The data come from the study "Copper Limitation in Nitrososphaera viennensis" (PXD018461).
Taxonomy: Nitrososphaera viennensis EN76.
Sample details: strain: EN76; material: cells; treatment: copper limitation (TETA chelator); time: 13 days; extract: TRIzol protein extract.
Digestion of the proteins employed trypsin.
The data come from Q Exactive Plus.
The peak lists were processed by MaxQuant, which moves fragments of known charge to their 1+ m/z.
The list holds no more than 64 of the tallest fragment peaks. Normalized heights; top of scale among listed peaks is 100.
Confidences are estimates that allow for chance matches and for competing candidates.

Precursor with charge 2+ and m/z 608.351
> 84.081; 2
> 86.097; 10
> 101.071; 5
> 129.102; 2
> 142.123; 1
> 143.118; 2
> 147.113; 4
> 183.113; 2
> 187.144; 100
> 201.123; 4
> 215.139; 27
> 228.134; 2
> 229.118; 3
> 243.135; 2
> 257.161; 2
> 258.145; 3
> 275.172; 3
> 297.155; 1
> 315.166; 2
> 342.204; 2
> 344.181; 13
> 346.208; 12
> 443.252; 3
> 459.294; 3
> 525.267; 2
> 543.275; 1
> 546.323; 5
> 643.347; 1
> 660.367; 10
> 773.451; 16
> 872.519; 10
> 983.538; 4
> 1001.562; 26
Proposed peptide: TIEVLNSIAQK
Conf.: very high, 99%
Molecular formula: C53H94N14O18; Share of listed intensity explained: 97%; Bond coverage: 9 of 10; Observed mass: 1214.687 Da
What each peak is:
* 187.144 = a2
* 215.139 = b2
* 1001.562 = y9
* 773.451 = y7
* 344.181 = b3
* 346.208 = y3
* 660.367 = y6
* 86.097 = imm L/I
* 872.519 = y8
* 546.323 = y5
* 101.071 = imm Q
* 201.123 = internal SI
* 147.113 = y1
* 275.172 = y2
* 459.294 = y4
* 443.252 = b4
* 229.118 = internal EV
* 258.145 = y2-NH3
* 129.102 = y1-H2O
* 315.166 = internal LNS
* 84.081 = imm K-NH3
* 183.113 = internal SI-H2O
* 342.204 = internal IEV
* 228.134 = internal LN
* 243.135 = internal IE
* 257.161 = y2-H2O
* 297.155 = internal LNS-H2O
* 643.347 = y6-NH3